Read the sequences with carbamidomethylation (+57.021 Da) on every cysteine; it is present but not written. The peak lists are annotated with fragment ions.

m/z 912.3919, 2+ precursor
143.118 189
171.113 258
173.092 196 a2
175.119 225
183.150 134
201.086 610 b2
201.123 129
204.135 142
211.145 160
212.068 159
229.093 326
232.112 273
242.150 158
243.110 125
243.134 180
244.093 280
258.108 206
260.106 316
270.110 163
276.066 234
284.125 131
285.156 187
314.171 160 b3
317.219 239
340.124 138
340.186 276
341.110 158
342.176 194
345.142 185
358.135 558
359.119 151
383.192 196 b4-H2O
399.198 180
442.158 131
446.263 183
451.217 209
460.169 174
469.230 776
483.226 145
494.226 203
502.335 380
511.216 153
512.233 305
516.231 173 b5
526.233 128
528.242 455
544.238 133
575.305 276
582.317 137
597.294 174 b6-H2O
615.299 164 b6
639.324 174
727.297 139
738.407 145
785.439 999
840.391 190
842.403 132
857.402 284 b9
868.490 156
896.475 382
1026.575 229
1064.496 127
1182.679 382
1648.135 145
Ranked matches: {"AEISDVGNAVTDGADCVM": "70%"}
Observed mass: 1822.769 Da

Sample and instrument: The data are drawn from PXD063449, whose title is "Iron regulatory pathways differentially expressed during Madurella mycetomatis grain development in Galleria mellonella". The sample was taken from Madurella mycetomatis. Conditions of this sample: strain: MM55; material: mycelia; treatment: iron limitation; time: 7 days; medium: iron-deplete yeast nitrogen base with glucose and glutamine, pH 6.5; extract: SDS lysate, FASP tryptic digest. Peptides were generated by digestion with trypsin. Recorded with HCD fragmentation (instrument: Q Exactive).